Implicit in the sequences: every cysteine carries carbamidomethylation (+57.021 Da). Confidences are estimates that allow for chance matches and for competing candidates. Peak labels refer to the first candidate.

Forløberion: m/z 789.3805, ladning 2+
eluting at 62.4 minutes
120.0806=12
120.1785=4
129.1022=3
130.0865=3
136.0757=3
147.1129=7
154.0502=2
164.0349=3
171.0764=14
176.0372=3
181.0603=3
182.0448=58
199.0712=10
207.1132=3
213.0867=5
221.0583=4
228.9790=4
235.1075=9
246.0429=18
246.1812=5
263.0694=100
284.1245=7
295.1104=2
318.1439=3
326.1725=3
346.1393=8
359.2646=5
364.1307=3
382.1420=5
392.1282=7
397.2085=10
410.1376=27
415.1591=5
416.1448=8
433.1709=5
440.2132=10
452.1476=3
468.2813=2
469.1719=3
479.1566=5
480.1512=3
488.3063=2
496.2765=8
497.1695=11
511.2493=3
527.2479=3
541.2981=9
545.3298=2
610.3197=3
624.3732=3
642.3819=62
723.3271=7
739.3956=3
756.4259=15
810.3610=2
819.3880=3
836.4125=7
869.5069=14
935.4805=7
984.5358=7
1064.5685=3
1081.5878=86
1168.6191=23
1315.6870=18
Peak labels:
- 147.1129: y1 +K
- 246.1812: y2 +V
- 359.2646: y3 +L
- 488.3063: y4 +E
- 545.3298: y5 +G
- 642.3819: y6 +P
- 756.4259: y7 +N
- 869.5069: y8 +L
- 984.5358: y9 +D
- 1081.5878: y10 +P
- 541.2981: y10++
- 1168.6191: y11 +S
- 1315.6870: y12 +F
- 263.0694: b2 +DM[+15.9949]
- 410.1376: b3 +F
- 497.1695: b4 +S
- 129.1022: y1-H2O
- 130.0865: y1-NH3
- 624.3732: y6-H2O
- 739.3956: y7-NH3
- 1064.5685: y10-NH3
- 199.0712: b2-CH4SO
- 346.1393: b3-CH4SO
- 392.1282: b3-H2O
- 433.1709: b4-CH4SO
- 479.1566: b4-H2O
- 382.1420: a3
- 469.1719: a4
- 207.1132: int(FS-CO)
- 213.0867: int(PD)
- 235.1075: int(FS)
- 284.1245: int(PGE)
- 295.1104: int(M[+15.9949]F)
- 326.1725: int(PDL)
- 397.2085: int(PGEL)
- 440.2132: int(PDLN)
- 496.2765: int(PGELV)
- 120.0806: imm F
Putative peptide: DM[+15.9949]FSPDLNPGELVK - 99%
Calculated monoisotopic mass: 1576.7443 Da
Precursor error: +1.4 ppm
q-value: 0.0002
Precursor neutral mass: 1576.746 Da
Stretches of unproven order: D1-M2

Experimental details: Sample details: organism: Metallosphaera javensis and Candidatus Micrarchaeota ARM-1; material: whole cells; treatment: co-culture with symbiont ARM-1. The protease used was trypsin. These are HCD spectra acquired on Orbitrap Exploris 480.